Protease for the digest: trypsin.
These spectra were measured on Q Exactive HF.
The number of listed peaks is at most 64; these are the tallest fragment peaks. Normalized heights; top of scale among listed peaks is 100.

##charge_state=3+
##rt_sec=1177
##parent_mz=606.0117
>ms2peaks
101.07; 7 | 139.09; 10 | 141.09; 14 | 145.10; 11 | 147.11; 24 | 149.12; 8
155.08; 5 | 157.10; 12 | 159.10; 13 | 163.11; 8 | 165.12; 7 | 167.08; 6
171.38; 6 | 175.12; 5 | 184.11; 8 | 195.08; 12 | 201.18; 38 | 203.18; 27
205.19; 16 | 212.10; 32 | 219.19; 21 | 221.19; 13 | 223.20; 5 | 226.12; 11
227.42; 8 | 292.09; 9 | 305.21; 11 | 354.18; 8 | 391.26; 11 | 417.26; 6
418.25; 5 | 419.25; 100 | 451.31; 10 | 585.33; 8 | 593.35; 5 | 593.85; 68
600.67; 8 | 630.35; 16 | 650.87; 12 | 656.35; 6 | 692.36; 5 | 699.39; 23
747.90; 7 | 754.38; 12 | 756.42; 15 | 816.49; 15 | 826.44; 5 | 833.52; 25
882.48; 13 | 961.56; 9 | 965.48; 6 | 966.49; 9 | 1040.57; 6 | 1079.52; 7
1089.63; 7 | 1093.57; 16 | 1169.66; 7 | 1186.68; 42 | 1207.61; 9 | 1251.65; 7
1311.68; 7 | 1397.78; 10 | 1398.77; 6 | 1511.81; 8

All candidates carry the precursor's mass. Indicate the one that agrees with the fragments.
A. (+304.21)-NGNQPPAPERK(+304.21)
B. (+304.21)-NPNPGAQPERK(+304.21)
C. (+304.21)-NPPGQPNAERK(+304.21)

(+304.21)-NPNPGAQPERK(+304.21), listed as B.

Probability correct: 0.99
Annotation: 101.07 [imm(Q)], 155.08 [internal PG], 184.11 [internal PN-CO], 212.10 [internal PN], 226.12 [internal QP], 305.21 [intact tag], 354.18 [internal PGAQ], 391.26 [a1], 417.26 [y4++], 419.25 [b1], 451.31 [y1], 585.33 [y8-NH3++], 593.85 [y8++], 630.35 [b3], 650.87 [y9++], 699.39 [y10++], 816.49 [y4-NH3], 833.52 [y4], 961.56 [y5], 966.49 [b7-NH3], 1089.63 [y7], 1169.66 [y8-NH3], 1186.68 [y8], 1397.78 [y10]